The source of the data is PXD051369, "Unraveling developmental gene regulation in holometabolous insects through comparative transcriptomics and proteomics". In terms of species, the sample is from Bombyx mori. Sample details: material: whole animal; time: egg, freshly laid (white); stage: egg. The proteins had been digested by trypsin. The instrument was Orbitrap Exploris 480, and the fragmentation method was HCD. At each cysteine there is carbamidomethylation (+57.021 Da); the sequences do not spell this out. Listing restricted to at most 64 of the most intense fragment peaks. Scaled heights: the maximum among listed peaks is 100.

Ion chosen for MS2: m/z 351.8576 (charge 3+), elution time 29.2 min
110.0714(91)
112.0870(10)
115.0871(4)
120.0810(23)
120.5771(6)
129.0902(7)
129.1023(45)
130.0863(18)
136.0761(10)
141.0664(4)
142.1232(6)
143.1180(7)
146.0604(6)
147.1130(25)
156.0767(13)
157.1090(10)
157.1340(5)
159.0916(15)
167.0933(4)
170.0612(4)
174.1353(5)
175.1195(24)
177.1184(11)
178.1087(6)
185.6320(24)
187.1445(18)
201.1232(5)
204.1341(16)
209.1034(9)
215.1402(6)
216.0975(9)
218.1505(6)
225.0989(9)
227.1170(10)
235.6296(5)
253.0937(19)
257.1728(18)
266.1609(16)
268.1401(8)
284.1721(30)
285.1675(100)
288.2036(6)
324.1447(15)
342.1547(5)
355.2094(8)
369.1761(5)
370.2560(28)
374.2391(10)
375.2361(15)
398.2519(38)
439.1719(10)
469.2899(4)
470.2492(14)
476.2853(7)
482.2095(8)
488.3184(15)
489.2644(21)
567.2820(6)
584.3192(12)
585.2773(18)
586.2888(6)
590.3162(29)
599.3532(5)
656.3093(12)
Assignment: RQIADWHK (confidence 0.99)
Mods: none; Monoisotopic mass: 1052.5516 Da; Intensity explained: 55%; Backbone bonds with an ion: 6 of 7; Order taken from the database: R1-Q2
Peak assignments:
147.1130: y1
284.1721: y2
470.2492: y3
235.6296: y3(2+)
585.2773: y4
285.1675: b2
398.2519: b3
469.2899: b4
584.3192: b5
129.1023: y1-H2O
130.0863: y1-NH3
266.1609: y2-H2O
227.1170: y3-NH3(2+)
268.1401: b2-NH3
257.1728: a2
370.2560: a3
324.1447: int WH
439.1719: int DWH
110.0714: imm(H)
112.0870: imm(R-NH3)
159.0916: imm(W)